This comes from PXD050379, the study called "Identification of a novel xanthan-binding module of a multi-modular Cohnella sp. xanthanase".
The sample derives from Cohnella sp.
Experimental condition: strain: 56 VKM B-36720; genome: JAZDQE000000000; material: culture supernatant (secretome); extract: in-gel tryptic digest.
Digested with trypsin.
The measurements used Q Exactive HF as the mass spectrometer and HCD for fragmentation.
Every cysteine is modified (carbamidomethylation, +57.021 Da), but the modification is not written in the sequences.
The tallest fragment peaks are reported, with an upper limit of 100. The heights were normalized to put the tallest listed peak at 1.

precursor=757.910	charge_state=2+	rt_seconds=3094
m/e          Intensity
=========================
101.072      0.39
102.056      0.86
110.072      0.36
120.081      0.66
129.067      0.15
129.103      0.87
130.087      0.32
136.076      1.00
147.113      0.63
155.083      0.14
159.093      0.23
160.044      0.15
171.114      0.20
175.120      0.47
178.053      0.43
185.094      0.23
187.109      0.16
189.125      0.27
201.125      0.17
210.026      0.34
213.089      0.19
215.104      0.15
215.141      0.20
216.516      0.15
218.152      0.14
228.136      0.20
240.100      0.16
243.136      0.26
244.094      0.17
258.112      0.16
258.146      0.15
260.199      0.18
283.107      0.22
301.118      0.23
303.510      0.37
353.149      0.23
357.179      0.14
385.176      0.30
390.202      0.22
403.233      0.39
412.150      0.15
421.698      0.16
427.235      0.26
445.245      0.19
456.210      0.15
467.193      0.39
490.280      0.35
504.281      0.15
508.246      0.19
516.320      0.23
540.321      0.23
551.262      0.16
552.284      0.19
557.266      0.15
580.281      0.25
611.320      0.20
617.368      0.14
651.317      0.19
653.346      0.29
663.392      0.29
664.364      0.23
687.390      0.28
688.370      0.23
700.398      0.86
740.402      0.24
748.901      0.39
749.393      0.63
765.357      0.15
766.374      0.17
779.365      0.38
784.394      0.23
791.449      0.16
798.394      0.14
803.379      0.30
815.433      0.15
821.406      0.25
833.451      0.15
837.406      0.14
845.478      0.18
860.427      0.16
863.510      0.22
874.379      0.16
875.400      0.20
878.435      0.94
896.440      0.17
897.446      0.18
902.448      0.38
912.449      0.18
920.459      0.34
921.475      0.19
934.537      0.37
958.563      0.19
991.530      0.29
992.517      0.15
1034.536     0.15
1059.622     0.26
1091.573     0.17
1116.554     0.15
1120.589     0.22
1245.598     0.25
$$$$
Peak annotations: 147.113 [y1 +K] | 390.202 [y3 +NE] | 845.478 [y7] | 958.563 [y8 +I] | 1059.622 [y9 +T] | 700.398 [y12(2+) +PDK] | 213.089 [b2 +DP] | 456.210 [b4 +DK] | 557.266 [b5 +T] | 798.394 [b7 +IQ] | 129.103 [y1-18] | 130.087 [y1-17] | 258.146 [y2-18] | 611.320 [b11-18(2+)] | 185.094 [a2] | 748.901 [parent-18(2+)] | 749.393 [parent-17(2+)] | 101.072 [Q immonium] | 102.056 [E immonium]
Best hit: DPDKTIQTLLNEK - near certain, 99%
PTMs: none; Calculated mass: 1513.7988 Da; Intensity explained: 26%; Bonds covered: 8 of 12; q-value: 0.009; Neutral mass: 1513.805 Da